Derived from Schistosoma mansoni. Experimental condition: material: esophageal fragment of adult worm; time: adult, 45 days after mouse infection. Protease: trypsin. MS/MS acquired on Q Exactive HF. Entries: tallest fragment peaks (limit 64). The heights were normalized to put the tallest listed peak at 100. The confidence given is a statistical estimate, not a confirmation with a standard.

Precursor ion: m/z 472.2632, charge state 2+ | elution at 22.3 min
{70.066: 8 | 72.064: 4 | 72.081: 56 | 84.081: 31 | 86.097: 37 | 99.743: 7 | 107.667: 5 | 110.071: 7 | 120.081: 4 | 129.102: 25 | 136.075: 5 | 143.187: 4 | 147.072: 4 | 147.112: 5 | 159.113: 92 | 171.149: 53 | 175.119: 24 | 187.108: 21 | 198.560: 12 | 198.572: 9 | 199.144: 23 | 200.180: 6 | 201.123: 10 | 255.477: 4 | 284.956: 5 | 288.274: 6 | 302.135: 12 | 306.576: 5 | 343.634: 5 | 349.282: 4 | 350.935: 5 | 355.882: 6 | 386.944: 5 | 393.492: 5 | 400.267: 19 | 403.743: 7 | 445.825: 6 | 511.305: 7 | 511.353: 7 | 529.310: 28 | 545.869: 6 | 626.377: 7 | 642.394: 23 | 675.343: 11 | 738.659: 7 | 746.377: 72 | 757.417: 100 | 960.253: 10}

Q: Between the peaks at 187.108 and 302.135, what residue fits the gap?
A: Taking the difference yields 115.027, in agreement with aspartate (D), residue mass 115.027.

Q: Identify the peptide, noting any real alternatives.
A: SVDIEKPR
Confidence: 99%

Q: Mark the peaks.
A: 70.066 (immonium P); 72.081 (immonium V); 84.081 (immonium K-NH3); 86.097 (immonium L/I); 159.113 (a2); 175.119 (y1); 187.108 (b2); 302.135 (b3); 400.267 (y3); 511.305 (y4-H2O); 529.310 (y4); 642.394 (y5); 757.417 (y6)

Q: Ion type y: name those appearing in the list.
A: y1, y3, y4, y5 and y6.

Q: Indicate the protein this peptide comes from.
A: Sidoreflexin (A0A5K4EZF7), residues 13 to 20.

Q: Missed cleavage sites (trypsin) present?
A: No, none.